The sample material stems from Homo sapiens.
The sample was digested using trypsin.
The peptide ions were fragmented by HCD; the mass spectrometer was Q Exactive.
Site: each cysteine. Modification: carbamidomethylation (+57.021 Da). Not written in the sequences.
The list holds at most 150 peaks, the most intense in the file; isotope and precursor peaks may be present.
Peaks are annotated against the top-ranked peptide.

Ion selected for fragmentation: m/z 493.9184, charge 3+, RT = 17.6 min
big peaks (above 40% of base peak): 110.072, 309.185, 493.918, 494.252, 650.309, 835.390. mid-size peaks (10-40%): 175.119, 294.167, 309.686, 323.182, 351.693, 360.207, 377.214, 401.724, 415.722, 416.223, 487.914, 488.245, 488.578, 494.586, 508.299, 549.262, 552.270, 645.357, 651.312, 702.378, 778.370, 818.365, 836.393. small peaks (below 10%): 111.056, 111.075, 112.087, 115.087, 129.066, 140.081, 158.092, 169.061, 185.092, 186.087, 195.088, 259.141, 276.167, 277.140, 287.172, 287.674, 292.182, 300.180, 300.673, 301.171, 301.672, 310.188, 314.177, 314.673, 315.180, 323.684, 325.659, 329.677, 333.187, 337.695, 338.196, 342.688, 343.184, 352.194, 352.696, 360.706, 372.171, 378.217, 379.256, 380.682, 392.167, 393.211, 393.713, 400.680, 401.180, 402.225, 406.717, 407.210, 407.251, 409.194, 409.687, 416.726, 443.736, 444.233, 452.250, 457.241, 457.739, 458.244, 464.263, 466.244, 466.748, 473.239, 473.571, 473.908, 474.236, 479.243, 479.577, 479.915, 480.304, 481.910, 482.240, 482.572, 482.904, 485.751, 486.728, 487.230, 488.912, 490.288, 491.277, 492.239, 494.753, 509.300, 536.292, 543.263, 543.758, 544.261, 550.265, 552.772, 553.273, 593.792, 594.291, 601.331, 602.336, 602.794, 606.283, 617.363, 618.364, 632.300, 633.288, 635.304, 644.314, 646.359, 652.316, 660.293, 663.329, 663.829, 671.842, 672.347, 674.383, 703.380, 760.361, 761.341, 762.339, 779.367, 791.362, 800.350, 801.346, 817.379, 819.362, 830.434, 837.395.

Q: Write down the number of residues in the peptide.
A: A total of 13 residues.

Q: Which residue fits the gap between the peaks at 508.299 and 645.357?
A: Observed difference: 137.058. Matching residue: histidine (H). Residue mass: 137.059.

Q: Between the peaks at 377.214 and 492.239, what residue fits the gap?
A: The step is 115.025; aspartate (D) has residue mass 115.027 and matches it.

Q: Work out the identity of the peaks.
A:
y_1 +R	175.119
y_2 +T	276.167
y_3 +T	377.214
y_4 +D	492.239
y_5 +G	549.262
y_6 +T	650.309
y_6^2	325.659
y_7 +Q	778.370
y_8 +G	835.390
y_9^2 +H	486.728
y_11^2 +IT	593.792
y_12^2 +R	671.842
b_2 +HR	294.167
b_3 +I	407.251
b_4 +T	508.299
b_5 +H	645.357
b_5^2	323.182
b_6 +G	702.378
b_6^2	351.693
b_7 +Q	830.434
b_7^2	415.722
b_8^2 +T	466.244
b_10^2 +GD	552.270
b_11^2 +T	602.794
y_1-NH3	158.092
y_2-NH3	259.141
y_6-H2O	632.300
y_6-NH3	633.288
y_7-H2O	760.361
y_7-NH3	761.341
y_7-H2O^2	380.682
y_8-H2O	817.379
y_8-NH3	818.365
y_8-H2O^2	409.194
y_8-NH3^2	409.687
y_12-NH3^2	663.329
b_2-NH3	277.140
b_4-H2O	490.288
b_5-H2O^2	314.177
b_6-H2O^2	342.688
b_7-H2O^2	406.717
b_7-NH3^2	407.210
b_8-H2O^2	457.241
b_9-H2O^2	485.751
b_10-H2O^2	543.263
b_10-NH3^2	543.758
b_12-H2O^2	644.314
a_3	379.256
a_4	480.304
a_5	617.363
a_6	674.383
p-H2O^3	487.914
p-NH3^3	488.245
p^3	493.918
internal GQ	186.087
internal HG	195.088
Imm-H	110.072
Imm-R-NH3	112.087
Imm-H iso1	111.075
b_5^2 iso1	323.684
b_6^2 iso1	352.194
b_6^2 iso2	352.696
y_3 iso1	378.217
b_7^2 iso1	416.223
b_7^2 iso2	416.726
b_8-H2O^2 iso1	457.739
b_8-H2O^2 iso2	458.244
b_8^2 iso1	466.748
y_9^2 iso1	487.230
p-NH3^3 iso1	488.578
p-NH3^3 iso2	488.912
p^3 iso1	494.252
p^3 iso2	494.586
b_4 iso1	509.300
b_10-NH3^2 iso1	544.261
y_5 iso1	550.265
b_10^2 iso1	552.772
b_10^2 iso2	553.273
y_11^2 iso1	594.291
a_5 iso1	618.364
b_5 iso1	646.359
y_6 iso1	651.312
y_6 iso2	652.316
y_12-NH3^2 iso1	663.829
y_12^2 iso1	672.347
b_6 iso1	703.380
y_7-NH3 iso1	762.339
y_7 iso1	779.367
y_8-NH3 iso1	819.362
y_8 iso1	836.393
y_8 iso2	837.395

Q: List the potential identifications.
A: HRITHGQTGDTTR (99%)

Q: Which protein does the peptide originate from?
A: Filaggrin-2 (FLG2, Q5D862), residues 1540 to 1552.